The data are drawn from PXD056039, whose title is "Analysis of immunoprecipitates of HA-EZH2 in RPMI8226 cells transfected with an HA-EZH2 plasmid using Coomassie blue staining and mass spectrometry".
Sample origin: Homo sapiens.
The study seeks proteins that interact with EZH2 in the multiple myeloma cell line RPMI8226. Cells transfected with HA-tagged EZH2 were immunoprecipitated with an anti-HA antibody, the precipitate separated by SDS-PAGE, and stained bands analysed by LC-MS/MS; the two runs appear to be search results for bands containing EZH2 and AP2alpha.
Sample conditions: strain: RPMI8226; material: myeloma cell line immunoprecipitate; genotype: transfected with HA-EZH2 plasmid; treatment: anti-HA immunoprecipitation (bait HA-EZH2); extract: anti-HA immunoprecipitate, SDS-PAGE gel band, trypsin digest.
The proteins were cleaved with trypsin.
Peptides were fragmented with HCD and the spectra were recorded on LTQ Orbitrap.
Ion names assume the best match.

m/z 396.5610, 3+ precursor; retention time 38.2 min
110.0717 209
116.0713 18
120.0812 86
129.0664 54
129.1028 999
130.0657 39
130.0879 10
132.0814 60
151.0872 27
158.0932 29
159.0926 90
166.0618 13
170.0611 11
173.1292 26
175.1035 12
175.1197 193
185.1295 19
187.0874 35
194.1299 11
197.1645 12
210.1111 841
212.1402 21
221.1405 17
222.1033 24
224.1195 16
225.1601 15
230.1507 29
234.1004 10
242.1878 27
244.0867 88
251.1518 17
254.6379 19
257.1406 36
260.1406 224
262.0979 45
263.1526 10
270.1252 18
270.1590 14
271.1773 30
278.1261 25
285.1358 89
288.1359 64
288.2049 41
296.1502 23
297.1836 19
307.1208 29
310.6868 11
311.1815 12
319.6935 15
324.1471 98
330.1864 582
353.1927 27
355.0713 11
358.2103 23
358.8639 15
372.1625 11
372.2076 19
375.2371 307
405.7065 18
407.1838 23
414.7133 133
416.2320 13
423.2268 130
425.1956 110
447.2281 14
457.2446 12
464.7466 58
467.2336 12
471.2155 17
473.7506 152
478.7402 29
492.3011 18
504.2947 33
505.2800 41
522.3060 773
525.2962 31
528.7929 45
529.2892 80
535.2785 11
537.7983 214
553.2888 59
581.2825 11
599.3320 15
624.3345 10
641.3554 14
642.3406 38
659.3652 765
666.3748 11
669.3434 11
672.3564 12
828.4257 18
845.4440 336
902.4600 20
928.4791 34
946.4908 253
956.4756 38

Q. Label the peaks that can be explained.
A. 175.1197 [y1], 288.2049 [y2], 375.2371 [y3], 522.3060 [y4], 659.3652 [y5], 330.1864 [y5^2], 845.4440 [y6], 423.2268 [y6^2], 946.4908 [y7], 473.7506 [y7^2], 537.7983 [y8^2], 242.1878 [b2], 666.3748 [b5], 158.0932 [y1-NH3], 271.1773 [y2-NH3], 358.2103 [y3-NH3], 504.2947 [y4-H2O], 505.2800 [y4-NH3], 641.3554 [y5-H2O], 642.3406 [y5-NH3], 828.4257 [y6-NH3], 414.7133 [y6-NH3^2], 928.4791 [y7-H2O], 464.7466 [y7-H2O^2], 528.7929 [y8-H2O^2], 529.2892 [y8-NH3^2], 225.1601 [b2-NH3], 212.1402 [internal KT-H2O], 230.1507 [internal KT], 257.1406 [internal HF-CO], 260.1406 [internal TW-CO], 270.1252 [internal TW-H2O], 285.1358 [internal HF], 288.1359 [internal TW], 296.1502 [internal WH-CO], 324.1471 [internal WH], 407.1838 [internal TWH-H2O], 416.2320 [internal KTW], 425.1956 [internal TWH], 471.2155 [internal WHF], 553.2888 [internal KTWH], 110.0717 [imm. H], 120.0812 [imm. F], 159.0926 [imm. W]

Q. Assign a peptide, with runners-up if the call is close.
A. IKTWHFSIR
Certainty: 0.99

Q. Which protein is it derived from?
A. LIM domain-binding protein 1 (LDB1, Q86U70), residues 194 to 202.

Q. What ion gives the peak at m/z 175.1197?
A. m/z 175.1197 is due to y1, that is, the last residue (R), charge 1+.

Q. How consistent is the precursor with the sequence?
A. Against the calculated m/z of 396.5610, the error is 0.0 ppm.

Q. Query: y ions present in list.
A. y1, y2, y3, y4, y5, y6, y7 and y8.